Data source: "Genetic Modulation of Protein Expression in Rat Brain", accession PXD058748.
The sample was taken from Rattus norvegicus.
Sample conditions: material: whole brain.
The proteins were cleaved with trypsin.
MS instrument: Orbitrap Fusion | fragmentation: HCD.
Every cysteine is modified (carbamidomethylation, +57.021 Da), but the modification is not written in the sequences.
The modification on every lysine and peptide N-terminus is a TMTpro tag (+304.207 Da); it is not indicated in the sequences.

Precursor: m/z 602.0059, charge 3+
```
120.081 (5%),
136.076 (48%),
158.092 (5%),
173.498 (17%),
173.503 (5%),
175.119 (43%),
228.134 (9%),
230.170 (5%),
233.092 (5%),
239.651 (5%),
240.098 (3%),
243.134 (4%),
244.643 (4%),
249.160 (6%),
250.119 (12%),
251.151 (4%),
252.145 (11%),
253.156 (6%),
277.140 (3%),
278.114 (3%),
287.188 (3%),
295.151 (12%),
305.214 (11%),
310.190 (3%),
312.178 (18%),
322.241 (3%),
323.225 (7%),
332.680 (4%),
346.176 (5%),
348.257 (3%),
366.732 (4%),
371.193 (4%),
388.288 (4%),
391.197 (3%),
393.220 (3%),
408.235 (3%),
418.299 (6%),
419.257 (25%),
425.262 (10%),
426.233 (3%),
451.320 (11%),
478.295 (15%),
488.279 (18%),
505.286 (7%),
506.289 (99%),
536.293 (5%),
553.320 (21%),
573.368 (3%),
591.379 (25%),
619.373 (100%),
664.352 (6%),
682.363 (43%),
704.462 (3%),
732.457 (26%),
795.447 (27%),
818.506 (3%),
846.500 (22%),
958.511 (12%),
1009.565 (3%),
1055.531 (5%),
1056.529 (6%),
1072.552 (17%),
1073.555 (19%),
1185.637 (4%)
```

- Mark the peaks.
  175.119 y1 +R; 312.178 y2 +H; 425.262 y3 +I; 553.320 y4 +Q; 682.363 y5 +E; 795.447 y6 +L; 958.511 y7 +Y; 1072.552 y8 +N; 1185.637 y9 +I; 419.257 b1 +N; 506.289 b2 +S; 619.373 b3 +L; 732.457 b4 +I; 846.500 b5 +N; 1009.565 b6 +Y; 158.092 y1-17; 295.151 y2-17; 408.235 y3-17; 536.293 y4-17; 664.352 y5-18; 332.680 y5-18(2+); 1055.531 y8-17; 488.279 b2-18; 478.295 a2; 591.379 a3; 704.462 a4; 818.506 a5; 228.134 int IN; 243.134 int LE; 250.119 int NY-28; 251.151 int IH; 278.114 int NY; 371.193 int LEQ; 391.197 int INY; 136.076 imm. Y; 305.214 tag ion; 1056.529 y8-17 M+1; 1073.555 y8 M+1

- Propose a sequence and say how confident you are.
  NSLINYLEQIHR 0.99

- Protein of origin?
  Carboxypeptidase E (Cpe, P15087), residues 363 to 374.